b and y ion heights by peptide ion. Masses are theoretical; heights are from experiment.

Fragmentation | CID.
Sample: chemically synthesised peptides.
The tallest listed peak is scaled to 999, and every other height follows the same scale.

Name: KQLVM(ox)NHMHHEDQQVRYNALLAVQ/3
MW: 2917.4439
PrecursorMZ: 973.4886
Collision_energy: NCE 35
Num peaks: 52
317.182 5 y3
365.699 1 b6 2+
370.245 2 b3
430.266 8 y4
434.229 2 b7 2+
469.313 3 b4
524.301 1 y9 2+
543.350 4 y5
568.279 17 b9 2+
614.387 3 y6
616.349 4 b5
636.808 14 b10 2+
701.329 16 b11 2+
728.430 7 y7
730.392 5 b6
758.843 60 b12 2+
759.407 60 y13 2+
822.872 20 b13 2+
823.928 9 y14 2+
892.458 999 y15 2+
936.436 31 b15 2+
960.987 12 y16 2+
998.491 8 b8
1014.486 10 b16 2+
1026.508 11 y17 2+
1047.595 14 y9
1095.037 8 y18 2+
1096.018 15 b17 2+
1135.550 11 b9
1146.663 9 y10
1152.059 7 y19 2+
1153.039 28 b18 2+
1188.558 41 b19 2+
1225.576 10 y20 2+
1245.100 120 b20 2+
1272.609 13 b10
1274.722 9 y11
1275.110 9 y21 2+
1301.642 174 b21 2+
1331.652 21 y22 2+
1337.161 271 b22 2+
1386.695 253 b23 2+
1395.682 8 y23 2+
1401.651 4 b11
1402.780 22 y12
1516.678 7 b12
1517.807 9 y13
1644.737 4 b13
1646.850 3 y14
1783.909 1 y15
1871.864 1 b15
1920.968 1 y16

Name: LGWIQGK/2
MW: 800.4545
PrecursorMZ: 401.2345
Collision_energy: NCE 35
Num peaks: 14
147.113 14 y1
171.113 315 b2
204.134 148 y2
223.142 1 y4 2+
316.182 553 y5 2+
332.193 231 y3
344.692 13 y6 2+
357.192 304 b3
445.277 695 y4
470.276 85 b4
598.335 84 b5
631.356 999 y5
655.356 16 b6
688.378 765 y6

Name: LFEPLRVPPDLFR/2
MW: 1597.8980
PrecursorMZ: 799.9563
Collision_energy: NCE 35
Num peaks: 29
261.160 32 b2
322.187 18 y2
390.202 13 b3
422.240 5 y7 2+
428.258 8 b7 2+
435.271 652 y3
487.255 9 b4
500.290 41 y8 2+
525.311 13 b9 2+
550.298 23 y4
582.824 21 b10 2+
600.339 18 b5
605.359 583 y10 2+
639.366 21 b11 2+
647.351 26 y5
743.414 120 y12 2+
744.404 448 y6
756.440 209 b6
843.472 166 y7
855.509 121 b7
952.561 33 b8
999.573 20 y8
1049.614 21 b9
1112.657 3 y9
1164.641 999 b10
1209.710 11 y10
1277.725 45 b11
1338.753 8 y11
1424.794 110 b12